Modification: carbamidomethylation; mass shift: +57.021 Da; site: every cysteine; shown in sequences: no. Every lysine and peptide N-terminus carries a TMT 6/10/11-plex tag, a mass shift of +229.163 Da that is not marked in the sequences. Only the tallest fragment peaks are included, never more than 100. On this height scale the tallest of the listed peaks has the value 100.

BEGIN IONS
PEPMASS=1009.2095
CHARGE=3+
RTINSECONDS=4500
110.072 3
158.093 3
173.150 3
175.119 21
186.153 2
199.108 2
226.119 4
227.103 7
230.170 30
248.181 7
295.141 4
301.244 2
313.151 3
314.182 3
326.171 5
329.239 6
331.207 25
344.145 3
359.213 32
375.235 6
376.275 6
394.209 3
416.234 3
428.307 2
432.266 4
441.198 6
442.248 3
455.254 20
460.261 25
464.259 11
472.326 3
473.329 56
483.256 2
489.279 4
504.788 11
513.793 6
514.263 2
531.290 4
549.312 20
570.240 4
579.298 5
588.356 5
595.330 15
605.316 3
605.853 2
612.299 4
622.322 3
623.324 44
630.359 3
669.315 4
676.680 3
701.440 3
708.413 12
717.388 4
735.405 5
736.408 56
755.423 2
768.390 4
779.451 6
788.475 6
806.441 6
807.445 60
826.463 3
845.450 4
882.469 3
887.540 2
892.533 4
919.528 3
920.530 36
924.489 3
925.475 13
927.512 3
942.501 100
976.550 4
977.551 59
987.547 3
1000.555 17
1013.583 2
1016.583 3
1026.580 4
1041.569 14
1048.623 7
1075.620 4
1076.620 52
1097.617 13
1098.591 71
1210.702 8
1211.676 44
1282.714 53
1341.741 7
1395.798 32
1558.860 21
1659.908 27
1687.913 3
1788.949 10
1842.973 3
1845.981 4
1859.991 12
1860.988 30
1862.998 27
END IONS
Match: VHTSTATVAIMPEVDEVEVSIDPK
Estimated probability: 99%
Backbone bonds with an ion: 15 of 23 | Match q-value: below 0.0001 | Protein match: Peptide chain release factor 1 (prfA, Q31L36) | Residues: 201-224 | Taxon: Synechococcus elongatus
Peak annotations: [(473.33, "y2"), (230.17, "intact tag"), (549.31, "b9^2"), (455.25, "b7-H2O^2"), (1097.62, "b9"), (504.79, "b8-H2O^2"), (464.26, "b7^2"), (1210.70, "b10"), (1341.74, "b11"), (329.24, "b1"), (788.48, "y5"), (513.79, "b8^2"), (376.28, "y1"), (588.36, "y3"), (1026.58, "b8"), (927.51, "b7"), (701.44, "y4"), (826.46, "b6"), (1016.58, "y7"), (882.47, "b15-H2O^2"), (110.07, "immonium H"), (887.54, "y6"), (301.24, "a1"), (605.85, "b10^2"), (755.42, "b5")]
Likely also present: ETYLALGVPGASVAEGVR (2+), giving y1 175.12, y3 331.21, b2 460.26, y5 531.29, b3 623.32, y6 630.36, y7 717.39, b4 736.41, b5 807.45, y9 845.45, b6 920.53, y10 942.50, b7 977.55, y11 1041.57, b8 1076.62, y12 1098.59, y13 1211.68, y14 1282.71, y15 1395.80, b14 1558.86, y17 1659.91, b15 1687.91

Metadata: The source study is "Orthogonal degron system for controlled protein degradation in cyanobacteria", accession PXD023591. In terms of species, the sample is from Synechococcus elongatus PCC 7942 = FACHB-805. Sample details: strain: PCC 7942; method: TMT labelling, nanoLC-MS/MS Q Exactive HF-X, HCD DDA; mixed conditions: uninduced, 2 h induced, 4 h induced degron system (3 replicates each). Digestion was done with trypsin.